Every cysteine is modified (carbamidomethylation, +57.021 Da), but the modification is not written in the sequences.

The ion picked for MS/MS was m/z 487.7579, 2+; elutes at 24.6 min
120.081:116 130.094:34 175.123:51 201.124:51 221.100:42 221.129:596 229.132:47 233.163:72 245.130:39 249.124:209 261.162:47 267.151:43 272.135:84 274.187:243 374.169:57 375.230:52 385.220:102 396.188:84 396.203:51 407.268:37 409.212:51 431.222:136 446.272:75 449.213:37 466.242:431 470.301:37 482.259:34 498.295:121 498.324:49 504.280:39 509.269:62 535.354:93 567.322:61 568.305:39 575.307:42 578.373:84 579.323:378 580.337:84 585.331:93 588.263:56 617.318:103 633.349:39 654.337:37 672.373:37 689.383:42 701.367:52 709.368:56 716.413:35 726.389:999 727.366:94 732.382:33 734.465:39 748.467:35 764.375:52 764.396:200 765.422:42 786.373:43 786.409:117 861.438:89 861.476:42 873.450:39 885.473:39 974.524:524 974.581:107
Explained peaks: y3 (409.212), y4 (466.242), y5 (579.323), y6 (726.389), y7 (873.450), b2 (249.124), b3 (396.188), b4 (509.269), y2-NH3 (229.132), y4-NH3 (449.213), y6-NH3 (709.368), a2 (221.129), Imm-F (120.081)
Peptide matches:
- TFFIGYAR - 0.98
Matched intensity: 45%
Cleavages seen: 5 of 7
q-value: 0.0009
Stretches of unproven order: Y6-R8

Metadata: Organism(s): Taenia hydatigena. The digest was prepared with trypsin. The instrument in this experiment was TripleTOF 5600.